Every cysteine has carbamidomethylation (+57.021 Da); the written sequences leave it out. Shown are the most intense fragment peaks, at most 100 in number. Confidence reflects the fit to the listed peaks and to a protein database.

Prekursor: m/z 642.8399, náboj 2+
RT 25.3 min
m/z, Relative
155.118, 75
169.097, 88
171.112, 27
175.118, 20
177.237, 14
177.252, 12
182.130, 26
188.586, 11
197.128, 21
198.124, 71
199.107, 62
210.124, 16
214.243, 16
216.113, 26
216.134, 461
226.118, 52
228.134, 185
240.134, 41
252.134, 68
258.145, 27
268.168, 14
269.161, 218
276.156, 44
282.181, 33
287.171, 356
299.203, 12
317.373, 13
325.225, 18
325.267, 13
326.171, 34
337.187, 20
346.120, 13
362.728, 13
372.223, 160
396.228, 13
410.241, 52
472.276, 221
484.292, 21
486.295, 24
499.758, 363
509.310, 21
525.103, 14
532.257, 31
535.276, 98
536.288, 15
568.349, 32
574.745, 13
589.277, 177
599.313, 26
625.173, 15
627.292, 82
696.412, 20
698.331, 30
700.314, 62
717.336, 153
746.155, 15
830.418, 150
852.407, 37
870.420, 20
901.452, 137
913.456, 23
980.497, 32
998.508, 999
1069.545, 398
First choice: SKAPALQGCPQK
Reliability: 99%
Could also be: none
Modified residues: only the fixed ones | Chemical formula: C54H93N17O17S | Mass error: -0.3 ppm | Matched intensity: 78% | Protein: Small ribosomal subunit protein uS12 (rpsL1, O70089) | Precursor neutral mass: 1283.665 Da | Order not shown by the fragments: S1-K2, P10-K12
Fragment annotation:
* 169.097 = internal AP
* 198.124 = b2-18
* 199.107 = b2-17
* 216.134 = b2
* 226.118 = internal PQ
* 240.134 = internal APA
* 258.145 = y2-17
* 269.161 = b3-18
* 282.181 = internal PAL
* 287.171 = b3
* 346.120 = internal QGC
* 372.223 = y3
* 410.241 = internal PALQ
* 499.758 = y9^2
* 532.257 = y4
* 535.276 = y10^2
* 568.349 = b6
* 589.277 = y5
* 627.292 = internal PALQGC
* 700.314 = y6-17
* 717.336 = y6
* 830.418 = y7
* 901.452 = y8
* 913.456 = b9
* 998.508 = y9
* 1069.545 = y10

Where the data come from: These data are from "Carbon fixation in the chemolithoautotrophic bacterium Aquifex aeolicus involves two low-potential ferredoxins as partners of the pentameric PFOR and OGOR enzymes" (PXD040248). Sample: Aquifex aeolicus. Experimental condition: strain: VF5; material: cells; medium: SME mineral medium with thiosulfate under H2/CO2; time: late exponential phase; extract: total protein extract (5% SDS), S-Trap digestion. Protein digestion was performed with trypsin. Which instrument and fragmentation? Q Exactive and HCD.